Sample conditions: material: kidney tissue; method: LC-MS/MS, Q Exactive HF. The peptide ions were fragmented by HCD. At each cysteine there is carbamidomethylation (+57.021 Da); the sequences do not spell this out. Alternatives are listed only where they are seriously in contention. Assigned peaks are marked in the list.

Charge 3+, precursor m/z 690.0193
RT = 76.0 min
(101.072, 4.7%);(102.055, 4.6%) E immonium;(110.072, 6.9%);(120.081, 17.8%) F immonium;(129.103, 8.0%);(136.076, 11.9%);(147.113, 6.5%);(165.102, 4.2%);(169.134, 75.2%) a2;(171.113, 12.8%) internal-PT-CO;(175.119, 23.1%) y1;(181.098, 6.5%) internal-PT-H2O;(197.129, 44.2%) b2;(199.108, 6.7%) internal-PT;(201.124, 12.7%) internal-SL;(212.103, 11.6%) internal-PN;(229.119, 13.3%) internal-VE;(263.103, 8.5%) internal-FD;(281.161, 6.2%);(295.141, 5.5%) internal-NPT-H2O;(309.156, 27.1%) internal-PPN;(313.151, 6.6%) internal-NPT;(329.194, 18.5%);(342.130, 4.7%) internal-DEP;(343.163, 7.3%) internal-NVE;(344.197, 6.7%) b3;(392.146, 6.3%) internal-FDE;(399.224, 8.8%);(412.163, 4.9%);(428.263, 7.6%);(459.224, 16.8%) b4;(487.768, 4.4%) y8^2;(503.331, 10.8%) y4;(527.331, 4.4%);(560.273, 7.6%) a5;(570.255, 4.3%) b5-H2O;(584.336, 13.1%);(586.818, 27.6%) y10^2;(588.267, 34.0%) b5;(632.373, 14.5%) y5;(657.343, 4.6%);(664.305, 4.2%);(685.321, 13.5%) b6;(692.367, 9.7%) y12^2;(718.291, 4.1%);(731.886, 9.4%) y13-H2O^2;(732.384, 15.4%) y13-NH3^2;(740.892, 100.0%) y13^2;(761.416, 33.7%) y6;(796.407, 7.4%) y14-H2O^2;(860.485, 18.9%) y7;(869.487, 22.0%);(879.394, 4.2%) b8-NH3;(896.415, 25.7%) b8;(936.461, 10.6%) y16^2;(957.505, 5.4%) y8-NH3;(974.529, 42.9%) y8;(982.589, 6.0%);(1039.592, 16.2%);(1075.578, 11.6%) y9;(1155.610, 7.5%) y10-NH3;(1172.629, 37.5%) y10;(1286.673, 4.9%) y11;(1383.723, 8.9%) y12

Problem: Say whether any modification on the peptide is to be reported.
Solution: Modifications to report: none.

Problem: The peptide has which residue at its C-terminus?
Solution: Residue: arginine (R).

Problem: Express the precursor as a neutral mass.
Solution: (m/z − 1.00728) × 3 = 2067.036 Da.

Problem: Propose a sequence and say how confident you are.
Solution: PVFDEPPNPTNVEESLKR
Certainty: 99%
Also possible: none found

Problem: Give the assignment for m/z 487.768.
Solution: m/z 487.768: y8^2, the last 8 residues (NVEESLKR), charge 2+.

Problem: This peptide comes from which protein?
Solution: Tropomodulin-3 (TMOD3, Q9NYL9), residues 175 to 192.

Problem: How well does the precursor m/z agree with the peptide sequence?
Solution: theoretical_mz=690.0164; error=+4.2 ppm.